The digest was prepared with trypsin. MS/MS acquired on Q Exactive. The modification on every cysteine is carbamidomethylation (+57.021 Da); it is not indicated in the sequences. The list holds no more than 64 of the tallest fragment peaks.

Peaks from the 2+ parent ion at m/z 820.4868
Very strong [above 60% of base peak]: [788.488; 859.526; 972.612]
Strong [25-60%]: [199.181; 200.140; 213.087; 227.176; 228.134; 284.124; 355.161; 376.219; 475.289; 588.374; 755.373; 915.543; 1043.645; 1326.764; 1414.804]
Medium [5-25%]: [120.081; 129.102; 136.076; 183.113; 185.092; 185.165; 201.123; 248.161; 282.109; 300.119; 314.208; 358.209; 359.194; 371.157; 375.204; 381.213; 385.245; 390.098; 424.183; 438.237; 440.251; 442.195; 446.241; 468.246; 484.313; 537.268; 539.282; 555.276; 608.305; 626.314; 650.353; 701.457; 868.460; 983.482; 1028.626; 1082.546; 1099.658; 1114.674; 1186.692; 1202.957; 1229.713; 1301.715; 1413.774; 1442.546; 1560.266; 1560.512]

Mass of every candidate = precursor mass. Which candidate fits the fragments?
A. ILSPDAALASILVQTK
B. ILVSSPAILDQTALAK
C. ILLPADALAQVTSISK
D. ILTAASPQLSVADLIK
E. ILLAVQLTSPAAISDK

Candidate A. Matched fragment ions of the b and y series: 13 for A, 2 for B, 2 for C, 2 for D and 2 for E.

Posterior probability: 0.99
Assigned peaks:
- y1-H2O+, 129.102
- internal-LS-H2O, 183.113
- internal-SP, 185.092
- a2+, 199.181
- internal-VQ-CO, 200.140
- internal-LS, 201.123
- internal-PD, 213.087
- b2+, 227.176
- internal-VQ, 228.134
- y2+, 248.161
- internal-SPD-H2O, 282.109
- internal-PDA, 284.124
- internal-SPD, 300.119
- b3+, 314.208
- internal-PDAA, 355.161
- y3-H2O+, 358.209
- y3-NH3+, 359.194
- internal-SPDA, 371.157
- y3+, 376.219
- internal-LASI, 385.245
- internal-PDAAL, 468.246
- y4+, 475.289
- internal-PDAALA, 539.282
- y5+, 588.374
- b7-H2O+, 650.353
- y6+, 701.457
- y7+, 788.488
- y8+, 859.526
- y9+, 972.612
- y10+, 1043.645
- y12+, 1229.713
- y13+, 1326.764